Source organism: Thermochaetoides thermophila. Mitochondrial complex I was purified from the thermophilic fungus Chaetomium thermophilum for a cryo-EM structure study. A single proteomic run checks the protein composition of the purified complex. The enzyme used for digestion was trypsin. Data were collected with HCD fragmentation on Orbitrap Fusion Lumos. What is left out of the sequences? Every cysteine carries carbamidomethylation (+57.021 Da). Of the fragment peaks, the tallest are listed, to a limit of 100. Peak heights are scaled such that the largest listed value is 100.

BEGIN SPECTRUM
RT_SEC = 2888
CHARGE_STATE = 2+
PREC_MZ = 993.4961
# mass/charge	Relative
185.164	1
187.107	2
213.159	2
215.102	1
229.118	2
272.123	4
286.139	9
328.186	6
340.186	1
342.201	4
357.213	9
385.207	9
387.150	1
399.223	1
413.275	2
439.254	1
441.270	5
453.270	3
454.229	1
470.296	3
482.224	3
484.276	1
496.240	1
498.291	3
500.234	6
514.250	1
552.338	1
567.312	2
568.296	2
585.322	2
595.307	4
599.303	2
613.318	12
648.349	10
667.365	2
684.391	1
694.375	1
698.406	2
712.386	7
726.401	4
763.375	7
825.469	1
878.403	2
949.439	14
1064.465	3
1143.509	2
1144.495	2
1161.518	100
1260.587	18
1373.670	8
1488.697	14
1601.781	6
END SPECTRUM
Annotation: 648.35 = y5 | 763.38 = y6 | 878.40 = y7 | 949.44 = y8 | 1064.47 = y9 | 1161.52 = y10 | 1260.59 = y11 | 1373.67 = y12 | 1488.70 = y13 | 1601.78 = y14 | 286.14 = b3 | 385.21 = b4 | 498.29 = b5 | 613.32 = b6 | 726.40 = b7 | 825.47 = b8 | 1143.51 = y10-H2O | 1144.50 = y10-NH3 | 595.31 = b6-H2O | 357.21 = a4 | 470.30 = a5 | 585.32 = a6 | 698.41 = a7 | 185.16 = int(VI-CO) | 187.11 = int(DV-CO) | 213.16 = int(VI) | 215.10 = int(DV) | 229.12 = int(ID) | 272.12 = int(GDV) | 328.19 = int(DVI) | 342.20 = int(IDL) | 441.27 = int(VIDL)
Likeliest peptide: IGDVIDLVPDADDQMLTR
Posterior probability: 0.99
Elemental formula: C84H140N22O31S
Calculated mass: 1984.9776 Da
Bonds covered: 11 of 17
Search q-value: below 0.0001
Source protein: E3 ubiquitin-protein ligase RSP5 (RSP5, G0S9J5)
Organism: Chaetomium thermophilum
Observed mass: 1984.978 Da
Residues whose order the peaks leave open: I1-D3, Q14-R18